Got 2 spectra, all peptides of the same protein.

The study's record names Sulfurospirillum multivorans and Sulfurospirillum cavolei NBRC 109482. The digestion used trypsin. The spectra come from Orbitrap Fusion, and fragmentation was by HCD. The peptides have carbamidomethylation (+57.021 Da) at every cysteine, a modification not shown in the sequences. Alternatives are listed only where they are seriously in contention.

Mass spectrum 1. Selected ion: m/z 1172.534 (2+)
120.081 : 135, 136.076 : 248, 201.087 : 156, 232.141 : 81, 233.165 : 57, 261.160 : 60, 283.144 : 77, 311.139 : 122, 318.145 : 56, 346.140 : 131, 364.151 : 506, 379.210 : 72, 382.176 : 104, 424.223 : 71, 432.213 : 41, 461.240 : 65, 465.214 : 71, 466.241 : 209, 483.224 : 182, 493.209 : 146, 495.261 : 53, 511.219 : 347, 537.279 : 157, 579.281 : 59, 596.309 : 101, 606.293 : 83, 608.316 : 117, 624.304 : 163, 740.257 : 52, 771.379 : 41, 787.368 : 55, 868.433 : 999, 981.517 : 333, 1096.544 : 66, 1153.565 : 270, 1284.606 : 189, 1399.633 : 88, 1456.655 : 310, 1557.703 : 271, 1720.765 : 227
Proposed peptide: EAYFIYTGDMGDIPYAASFGR [99%]
Marked peaks: 120.08 is immonium F, 136.08 is immonium Y, 201.09 is b2+, 232.14 is y2+, 233.17 is int(FI-CO), 261.16 is int(FI), 283.14 is int(YF-CO), 311.14 is int(YF), 346.14 is b3-H2O+, 364.15 is b3+, 379.21 is y3+, 382.18 is int(AYF), 424.22 is int(YFI), 466.24 is y4+, 483.22 is a4+, 493.21 is b4-H2O+, 495.26 is int(AYFI), 511.22 is b4+, 537.28 is y5+, 596.31 is a5+, 606.29 is b5-H2O+, 608.32 is y6+, 624.30 is b5+, 771.38 is y7+, 787.37 is b6+, 868.43 is y8+, 981.52 is y9+, 1096.54 is y10+, 1153.57 is y11+, 1284.61 is y12+, 1399.63 is y13+, 1456.66 is y14+, 1557.70 is y15+, 1720.77 is y16+

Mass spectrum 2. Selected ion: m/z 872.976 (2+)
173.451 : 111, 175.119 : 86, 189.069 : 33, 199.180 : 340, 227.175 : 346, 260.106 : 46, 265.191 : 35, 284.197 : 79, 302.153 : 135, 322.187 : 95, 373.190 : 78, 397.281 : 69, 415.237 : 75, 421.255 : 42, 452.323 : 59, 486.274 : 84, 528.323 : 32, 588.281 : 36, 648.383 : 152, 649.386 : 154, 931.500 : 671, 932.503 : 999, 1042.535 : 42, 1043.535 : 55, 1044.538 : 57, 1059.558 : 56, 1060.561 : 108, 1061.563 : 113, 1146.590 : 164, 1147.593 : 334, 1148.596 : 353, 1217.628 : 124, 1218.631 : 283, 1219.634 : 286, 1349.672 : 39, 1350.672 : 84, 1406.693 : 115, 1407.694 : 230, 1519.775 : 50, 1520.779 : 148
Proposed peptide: LILGMASQPADNLVFR [99%]
Marked peaks: 175.12 is y1+, 199.18 is a2+, 227.18 is b2+, 260.11 is int(GMA), 284.20 is int(ILG), 302.15 is int(LGM), 322.19 is y2+, 373.19 is int(LGMA), 397.28 is b4+, 415.24 is int(ILGM), 421.26 is y3+, 528.32 is b5+, 648.38 is y5+, 931.50 is y8+, 1042.54 is y9-NH3+, 1043.54 is y9-NH3+ isotope, 1044.54 is y9-NH3+ 2nd isotope, 1059.56 is y9+, 1146.59 is y10+, 1217.63 is y11+

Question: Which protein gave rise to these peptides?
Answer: DUF3373 domain-containing protein (SMUL_3260, A0AA86ARK4, Sulfurospirillum multivorans).

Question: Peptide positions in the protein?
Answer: LILGMASQPADNLVFR (98-113), EAYFIYTGDMGDIPYAASFGR (154-174).

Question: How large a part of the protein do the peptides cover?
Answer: The peptides cover 37 of the 493 residues, i.e. 8%.